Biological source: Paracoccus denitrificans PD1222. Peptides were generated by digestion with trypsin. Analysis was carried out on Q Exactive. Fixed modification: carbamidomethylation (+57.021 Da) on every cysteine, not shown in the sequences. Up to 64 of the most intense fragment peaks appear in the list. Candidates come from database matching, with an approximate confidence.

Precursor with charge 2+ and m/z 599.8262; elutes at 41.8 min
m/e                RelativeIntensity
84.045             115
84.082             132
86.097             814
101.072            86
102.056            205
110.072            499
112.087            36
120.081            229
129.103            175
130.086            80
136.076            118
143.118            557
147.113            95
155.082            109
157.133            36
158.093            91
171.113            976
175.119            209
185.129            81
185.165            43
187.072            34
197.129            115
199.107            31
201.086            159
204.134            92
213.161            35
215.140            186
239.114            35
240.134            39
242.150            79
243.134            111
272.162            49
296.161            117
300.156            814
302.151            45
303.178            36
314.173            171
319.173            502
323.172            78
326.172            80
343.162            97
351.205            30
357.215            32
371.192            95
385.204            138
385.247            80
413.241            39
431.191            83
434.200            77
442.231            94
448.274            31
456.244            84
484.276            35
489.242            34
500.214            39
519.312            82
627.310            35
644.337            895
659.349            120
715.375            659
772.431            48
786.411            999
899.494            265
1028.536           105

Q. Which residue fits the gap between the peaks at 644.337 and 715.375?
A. Here the gap is 71.038, a match for alanine (A) with its residue mass of 71.037.

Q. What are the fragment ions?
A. {"175.119": "y1+ +R", "319.173": "y3+ +GS", "434.200": "y4+ +D", "644.337": "y6+ +PI", "715.375": "y7+ +A", "786.411": "y8+ +A", "899.494": "y9+ +I", "1028.536": "y10+ +E", "171.113": "b2+ +VA", "300.156": "b3+ +E", "413.241": "b4+ +I", "484.276": "b5+ +A", "158.093": "y1-NH3+", "627.310": "y6-NH3+", "143.118": "a2+", "272.162": "a3+", "385.247": "a4+", "157.133": "internal-IA-CO", "185.129": "internal-IA", "201.086": "internal-AE", "215.140": "internal-EI-CO", "240.134": "internal-AAP", "243.134": "internal-EI", "296.161": "internal-AEI-H2O", "314.173": "internal-AEI", "326.172": "internal-PID", "84.045": "immonium E-H2O", "86.097": "immonium L/I", "102.056": "immonium E", "112.087": "immonium R-NH3"}

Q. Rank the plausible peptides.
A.
1. VAEIAAPIDGSR (confidence 99%)

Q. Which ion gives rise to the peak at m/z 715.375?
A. The ion observed at m/z 715.375 is y7+. It represents the last 7 residues (APIDGSR), charge 1+.

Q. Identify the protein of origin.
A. 5'-Nucleotidase domain protein (Pden_2882, A1B622), residues 335 to 346.

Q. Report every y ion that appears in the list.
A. y1, y3, y4, y6, y7, y8, y9 and y10.